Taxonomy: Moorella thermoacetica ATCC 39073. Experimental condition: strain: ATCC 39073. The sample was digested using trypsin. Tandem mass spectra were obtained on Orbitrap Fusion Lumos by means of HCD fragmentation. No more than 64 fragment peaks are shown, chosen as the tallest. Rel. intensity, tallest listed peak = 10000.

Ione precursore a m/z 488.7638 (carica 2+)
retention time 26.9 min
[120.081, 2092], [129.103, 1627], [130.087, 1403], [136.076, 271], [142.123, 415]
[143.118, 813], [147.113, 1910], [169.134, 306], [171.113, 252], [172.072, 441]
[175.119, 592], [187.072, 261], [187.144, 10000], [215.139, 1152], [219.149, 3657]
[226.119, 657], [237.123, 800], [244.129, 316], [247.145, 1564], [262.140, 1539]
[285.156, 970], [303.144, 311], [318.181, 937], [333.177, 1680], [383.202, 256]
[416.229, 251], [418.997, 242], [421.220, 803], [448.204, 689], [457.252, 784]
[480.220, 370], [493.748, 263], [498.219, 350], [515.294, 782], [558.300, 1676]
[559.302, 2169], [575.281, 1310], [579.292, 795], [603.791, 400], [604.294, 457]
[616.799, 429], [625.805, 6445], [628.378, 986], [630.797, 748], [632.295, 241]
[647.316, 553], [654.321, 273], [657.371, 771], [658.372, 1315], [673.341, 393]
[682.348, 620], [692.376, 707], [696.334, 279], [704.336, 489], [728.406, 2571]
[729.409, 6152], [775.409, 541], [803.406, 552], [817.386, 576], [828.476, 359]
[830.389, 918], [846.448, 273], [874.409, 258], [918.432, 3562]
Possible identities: {"NGLIVTGM[+15.9949]R": 0.90}
Calculated mass: 975.5172 Da | Precursor error: -4.2 ppm | Share of listed intensity explained: 8% | Backbone bonds with an ion: 5 of 8 | Precursor neutral mass: 975.513 Da | Order not shown by the fragments: N1-G2, T6-M8
Fragment assignments:
b(2) 172.072
y(1) 175.119
b(3) 285.156
y(4)-CH4SO 416.229
y(4) 480.220
y(5)-CH4SO 515.294
y(5) 579.292
y(6)-CH4SO 628.378
y(6) 692.376
Likely also present: FVAVTGPQR [z=2] - b(2) 247.145, b(3) 318.181, y(4) 457.252, y(5) 558.300, y(6) 657.371, y(7) 728.406